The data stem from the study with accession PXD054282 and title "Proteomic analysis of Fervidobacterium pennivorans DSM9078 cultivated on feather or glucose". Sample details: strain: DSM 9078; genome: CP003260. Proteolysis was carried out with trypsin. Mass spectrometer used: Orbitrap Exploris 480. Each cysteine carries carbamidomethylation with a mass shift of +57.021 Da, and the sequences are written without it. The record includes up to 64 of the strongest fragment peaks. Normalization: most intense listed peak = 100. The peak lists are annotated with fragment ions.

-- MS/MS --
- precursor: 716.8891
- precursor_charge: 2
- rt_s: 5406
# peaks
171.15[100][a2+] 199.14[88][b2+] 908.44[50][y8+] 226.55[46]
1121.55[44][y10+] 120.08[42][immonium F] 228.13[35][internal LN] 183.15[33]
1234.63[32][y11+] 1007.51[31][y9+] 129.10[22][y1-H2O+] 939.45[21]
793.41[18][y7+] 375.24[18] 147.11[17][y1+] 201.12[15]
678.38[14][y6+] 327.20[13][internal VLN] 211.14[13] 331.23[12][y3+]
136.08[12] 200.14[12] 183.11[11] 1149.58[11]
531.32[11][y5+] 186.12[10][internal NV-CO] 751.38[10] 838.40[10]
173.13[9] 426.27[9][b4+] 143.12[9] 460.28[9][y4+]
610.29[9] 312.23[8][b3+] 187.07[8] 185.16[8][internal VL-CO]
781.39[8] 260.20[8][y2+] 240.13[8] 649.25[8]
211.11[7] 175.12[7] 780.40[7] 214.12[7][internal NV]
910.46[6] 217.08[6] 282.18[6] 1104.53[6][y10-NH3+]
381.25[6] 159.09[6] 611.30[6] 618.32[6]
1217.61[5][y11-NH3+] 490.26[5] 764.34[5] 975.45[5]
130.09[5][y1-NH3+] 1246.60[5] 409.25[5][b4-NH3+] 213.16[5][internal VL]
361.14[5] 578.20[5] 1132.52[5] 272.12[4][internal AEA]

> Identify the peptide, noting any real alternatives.
1. VVLNVDDFAEALK, almost certain, 99%

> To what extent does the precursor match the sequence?
+1.9 ppm, based on a calculated m/z of 716.8877.

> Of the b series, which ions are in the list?
b2, b3 and b4.

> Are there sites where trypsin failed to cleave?
Missed sites: 0.